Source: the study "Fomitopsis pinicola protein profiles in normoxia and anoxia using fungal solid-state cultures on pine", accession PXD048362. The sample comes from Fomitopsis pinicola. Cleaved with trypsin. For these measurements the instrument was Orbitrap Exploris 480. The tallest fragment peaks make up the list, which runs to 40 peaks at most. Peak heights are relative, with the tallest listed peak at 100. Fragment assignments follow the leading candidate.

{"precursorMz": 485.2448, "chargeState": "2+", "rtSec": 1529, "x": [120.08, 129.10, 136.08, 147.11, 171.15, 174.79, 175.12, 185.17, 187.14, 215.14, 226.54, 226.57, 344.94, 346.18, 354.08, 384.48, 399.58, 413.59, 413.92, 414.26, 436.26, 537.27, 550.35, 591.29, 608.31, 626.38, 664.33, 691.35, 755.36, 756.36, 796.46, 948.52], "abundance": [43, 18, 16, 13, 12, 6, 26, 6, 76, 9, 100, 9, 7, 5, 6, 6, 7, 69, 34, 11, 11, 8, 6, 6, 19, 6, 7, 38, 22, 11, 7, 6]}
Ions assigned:
Imm-Y	136.08
y1	175.12
a2	187.14
b2	215.14
y4	537.27
y5-NH3	591.29
y5	608.31
y6-CH4SO	691.35
y6	755.36
Best hit: TIM[+15.9949]AAQYR
Confidence: 98%
Alternatives: none found
Monoisotopic mass: 968.4750 Da
Intensity explained: 35%
Backbone bonds with an ion: 4 of 7
Precursor neutral mass: 968.475 Da
Order not shown by the fragments: T1-I2, A5-Y7